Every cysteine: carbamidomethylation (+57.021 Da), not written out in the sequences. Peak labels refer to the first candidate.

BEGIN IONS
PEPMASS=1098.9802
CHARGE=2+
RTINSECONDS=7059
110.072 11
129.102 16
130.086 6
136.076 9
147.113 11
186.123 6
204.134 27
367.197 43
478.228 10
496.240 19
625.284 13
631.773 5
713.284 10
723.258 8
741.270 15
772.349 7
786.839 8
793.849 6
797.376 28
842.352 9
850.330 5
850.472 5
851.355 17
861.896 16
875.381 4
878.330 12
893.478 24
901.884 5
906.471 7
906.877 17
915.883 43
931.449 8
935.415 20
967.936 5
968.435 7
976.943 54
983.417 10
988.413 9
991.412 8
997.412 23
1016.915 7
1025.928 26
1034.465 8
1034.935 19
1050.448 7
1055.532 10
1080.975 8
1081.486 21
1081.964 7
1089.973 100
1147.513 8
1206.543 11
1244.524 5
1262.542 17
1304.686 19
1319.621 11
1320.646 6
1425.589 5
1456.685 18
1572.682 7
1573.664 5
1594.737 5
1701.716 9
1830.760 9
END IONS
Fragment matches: immonium H = 110.072; y1-H2O = 129.102; y1-NH3 = 130.086; immonium Y = 136.076; y1 = 147.113; y2-H2O = 186.123; y2 = 204.134; y3 = 367.197; y4-H2O = 478.228; y4 = 496.240; y5 = 625.284; b10^2 = 631.773; b6-H2O = 723.258; b6 = 741.270; y6 = 772.349; b12^2 = 786.839; y12^2 = 797.376; b13-H2O^2 = 842.352; a7 = 850.330; b13^2 = 851.355; y13^2 = 861.896; b7 = 878.330; b14-H2O^2 = 906.877; b14^2 = 915.883; y7 = 935.415; y15-H2O^2 = 967.936; y15-NH3^2 = 968.435; y15^2 = 976.943; b15-H2O^2 = 988.413; b8 = 991.412; b15^2 = 997.412; b16-H2O^2 = 1016.915; b16^2 = 1025.928; y16^2 = 1034.465; y8 = 1050.448; precursor-H2O^2 = 1089.973; b9 = 1147.513; y9 = 1206.543; b10-H2O = 1244.524; b10 = 1262.542; y10 = 1319.621; y11 = 1456.685; b12 = 1572.682; b13 = 1701.716; b14 = 1830.760
Rank 1: EDTEEHHLRDYFEEYGK - 0.70; else EDTEEHHLRDYFEQ[Deamidated]YGK - 0.20
The fragments do not clearly separate these candidates.
Observed mass: 2195.946 Da

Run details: The sample was obtained from Homo sapiens. The sample: material: cell line; strain: SNU119. The protease here was trypsin. Method used for fragmentation: HCD.